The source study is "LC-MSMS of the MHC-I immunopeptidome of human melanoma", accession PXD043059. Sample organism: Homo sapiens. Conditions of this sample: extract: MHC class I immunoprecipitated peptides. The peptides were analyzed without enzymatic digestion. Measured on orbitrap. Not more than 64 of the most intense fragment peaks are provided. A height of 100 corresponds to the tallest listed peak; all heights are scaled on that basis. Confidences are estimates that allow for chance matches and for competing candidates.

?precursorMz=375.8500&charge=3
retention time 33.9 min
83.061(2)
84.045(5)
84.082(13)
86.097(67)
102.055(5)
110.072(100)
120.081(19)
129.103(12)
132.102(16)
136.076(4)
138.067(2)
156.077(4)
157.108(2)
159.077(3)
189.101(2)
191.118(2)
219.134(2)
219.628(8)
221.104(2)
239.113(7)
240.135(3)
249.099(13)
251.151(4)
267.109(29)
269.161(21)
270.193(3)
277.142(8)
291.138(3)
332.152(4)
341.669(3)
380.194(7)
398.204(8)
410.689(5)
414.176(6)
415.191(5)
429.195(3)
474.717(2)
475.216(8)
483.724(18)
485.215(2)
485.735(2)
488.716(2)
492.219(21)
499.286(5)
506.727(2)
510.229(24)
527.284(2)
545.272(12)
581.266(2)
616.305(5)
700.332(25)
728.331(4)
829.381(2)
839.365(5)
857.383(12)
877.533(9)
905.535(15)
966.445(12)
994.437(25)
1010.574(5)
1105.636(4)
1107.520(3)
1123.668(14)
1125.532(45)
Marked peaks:
mz,ion
132.102,y(1)
269.161,y(2)
398.204,y(3)
545.272,y(4)
616.305,y(5)
267.109,b(2)
510.229,b(4)
581.266,b(5)
291.138,b(5)++
728.331,b(6)
857.383,b(7)
429.195,b(7)++
994.437,b(8)
251.151,y(2)-H2O
380.194,y(3)-H2O
485.735,y(8)-H2O++
249.099,b(2)-H2O
189.101,b(3)-H2O++
492.219,b(4)-H2O
839.365,b(7)-H2O
488.716,b(8)-H2O++
239.113,a(2)
829.381,a(7)
966.445,a(8)
1125.532,p
414.176,internal-FEH
485.215,internal-AFEH
84.045,imm. E-H2O
84.082,imm. K-NH3
86.097,imm. L/I
102.055,imm. E
110.072,imm. H
120.081,imm. F
Ranking:
- HEKDAFEHI | 99%
Modifications: none
Formula: C50H72N14O16
Calculated monoisotopic mass: 1124.5251 Da
Precursor error: +2.7 ppm
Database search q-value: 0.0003
Protein's organism: Homo sapiens
Observed mass: 1124.528 Da
Stretches of unproven order: H1-E2, K3-D4